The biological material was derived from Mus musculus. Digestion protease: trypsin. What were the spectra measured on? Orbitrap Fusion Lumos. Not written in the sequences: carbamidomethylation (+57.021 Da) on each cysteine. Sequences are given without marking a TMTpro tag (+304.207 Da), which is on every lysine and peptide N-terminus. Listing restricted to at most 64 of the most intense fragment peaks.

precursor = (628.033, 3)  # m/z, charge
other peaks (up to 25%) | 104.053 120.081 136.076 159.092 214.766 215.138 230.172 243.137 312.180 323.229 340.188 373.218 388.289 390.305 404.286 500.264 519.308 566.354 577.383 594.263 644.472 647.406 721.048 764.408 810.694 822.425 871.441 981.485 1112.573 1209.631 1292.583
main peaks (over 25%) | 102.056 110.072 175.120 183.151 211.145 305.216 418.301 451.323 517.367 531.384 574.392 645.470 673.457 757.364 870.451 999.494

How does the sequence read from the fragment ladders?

The precursor, m/z 628.033 with charge state 3+, has neutral mass 1881.077 Da.

y series, read from the C-terminus, beginning at water plus a proton (19.018):
y1 175.120: +156.102 = R
y2 312.180: +137.060 = H
y4 500.264: +188.084 = a gap that fits S + T (order open)
y6 757.364: +257.100 = a gap that fits A + W, or C(+57.02) + P, or E + Q (order open)
y7 870.451: +113.087 = L/I
y8 999.494: +129.043 = E
y9 1112.573: +113.079 = L/I
y10 1209.631: +97.058 = P
From the final y ion to the full peptide (MH+): 672.45 = an unresolved gap

With a proton (1.007) as the starting point, the b ladder from the N-terminus reads:
b1 418.301: +417.294 = L/I with the terminal +304.21
b2 517.367: +99.066 = V
b3 574.392: +57.025 = G
b4 673.457: +99.065 = V

Partial sequence: LVGVPLEL[257.100 Da][188.084 Da]HR. Leu and Ile weigh the same, so both are written L.

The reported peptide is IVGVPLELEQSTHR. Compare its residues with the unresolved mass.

EQ accounts for the 257.100 gap (calc. 257.101).
ST accounts for the 188.084 gap (calc. 188.080).
Peptide mass: 1881.064 Da (calculated).

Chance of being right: 0.99
What each peak is:
ion	m/z
immonium E	102.056
immonium H	110.072
y1	175.120
PL-CO internal	183.151
PL internal	211.145
LE internal	243.137
whole tag	305.216
y2	312.180
PLE internal	340.188
a1	390.305
b1	418.301
y4	500.264
b2	517.367
b3	574.392
a4	645.470
b4	673.457
y6	757.364
y7	870.451
y8-H2O	981.485
y8	999.494
y9	1112.573
y10	1209.631